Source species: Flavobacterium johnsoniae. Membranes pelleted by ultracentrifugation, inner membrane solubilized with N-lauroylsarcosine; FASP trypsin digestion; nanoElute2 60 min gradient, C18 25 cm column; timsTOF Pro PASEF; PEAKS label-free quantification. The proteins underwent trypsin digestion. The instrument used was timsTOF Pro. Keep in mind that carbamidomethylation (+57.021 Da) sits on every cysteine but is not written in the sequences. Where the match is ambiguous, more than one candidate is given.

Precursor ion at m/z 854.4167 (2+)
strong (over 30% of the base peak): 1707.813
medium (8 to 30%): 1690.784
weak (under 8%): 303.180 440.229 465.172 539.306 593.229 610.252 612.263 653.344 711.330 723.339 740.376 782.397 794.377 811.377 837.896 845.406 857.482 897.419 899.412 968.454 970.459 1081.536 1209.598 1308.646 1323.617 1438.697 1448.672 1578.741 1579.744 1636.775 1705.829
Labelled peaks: {"303.180": "y3+", "440.229": "y4+", "539.306": "y5+", "653.344": "y6+", "782.397": "y7+", "897.419": "y8+", "968.454": "y9+", "1081.536": "y10+", "1209.598": "y11+", "1323.617": "y12+", "1579.744": "y15+", "1636.775": "y16+", "740.376": "b8+", "610.252": "b7-NH3+", "723.339": "b8-NH3+", "794.377": "b9-NH3+", "845.406": "precursor-H2O++", "1707.813": "precursor+"}
Possible peptides:
1. AGAANNQLADENVHGAR 0.99
Formula: C68H110N26O26
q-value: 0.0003
Peptide ends: one end was not made by the enzyme